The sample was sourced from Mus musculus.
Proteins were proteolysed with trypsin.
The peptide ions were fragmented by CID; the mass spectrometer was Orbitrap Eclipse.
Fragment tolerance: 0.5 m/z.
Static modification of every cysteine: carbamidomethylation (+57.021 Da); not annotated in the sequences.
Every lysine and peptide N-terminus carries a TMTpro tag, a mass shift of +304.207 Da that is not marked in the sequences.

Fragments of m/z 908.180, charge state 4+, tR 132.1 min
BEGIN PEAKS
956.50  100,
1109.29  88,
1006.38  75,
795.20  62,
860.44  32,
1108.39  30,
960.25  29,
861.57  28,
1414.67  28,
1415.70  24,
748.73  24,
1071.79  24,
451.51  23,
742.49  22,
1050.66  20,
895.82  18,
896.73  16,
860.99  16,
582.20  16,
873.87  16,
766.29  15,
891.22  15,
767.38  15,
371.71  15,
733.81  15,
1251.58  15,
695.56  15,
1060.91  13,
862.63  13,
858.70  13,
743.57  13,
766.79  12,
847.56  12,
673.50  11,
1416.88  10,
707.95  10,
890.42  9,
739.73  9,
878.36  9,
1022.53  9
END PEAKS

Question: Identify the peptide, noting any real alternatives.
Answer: QWEICDDYPSLQAMGWFNNEVGSM(ox)K, 0.95; alternatively QWEICDDYPSLQAM(ox)GWFNNEVGSMK, 0.05
Same sequence; the site is what is uncertain.

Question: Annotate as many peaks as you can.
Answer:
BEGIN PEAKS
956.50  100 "n/a",
1109.29  88 "n/a",
1006.38  75 "n/a",
795.20  62 "y11²⁺",
860.44  32 "y12²⁺",
1108.39  30 "n/a",
960.25  29 "y14²⁺",
861.57  28 "n/a",
1414.67  28 "b8",
1415.70  24 "b8 13C",
748.73  24 "n/a",
1071.79  24 "n/a",
451.51  23 "y1",
742.49  22 "y4",
1050.66  20 "n/a",
895.82  18 "y13²⁺",
896.73  16 "n/a",
860.99  16 "n/a",
582.20  16 "n/a",
873.87  16 "n/a",
766.29  15 "n/a",
891.22  15 "n/a",
767.38  15 "n/a",
371.71  15 "y4²⁺",
733.81  15 "n/a",
1251.58  15 "b7",
695.56  15 "n/a",
1060.91  13 "n/a",
862.63  13 "n/a",
858.70  13 "n/a",
743.57  13 "y4 13C",
766.79  12 "y10²⁺",
847.56  12 "n/a",
673.50  11 "y9²⁺",
1416.88  10 "n/a",
707.95  10 "n/a",
890.42  9 "n/a",
739.73  9 "n/a",
878.36  9 "n/a",
1022.53  9 "n/a"
END PEAKS

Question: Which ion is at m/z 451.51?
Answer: Assignment for m/z 451.51: y1, i.e. the last residue (K), charge 1+.

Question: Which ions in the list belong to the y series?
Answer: y1, y4, y9, y10, y11, y12, y13 and y14.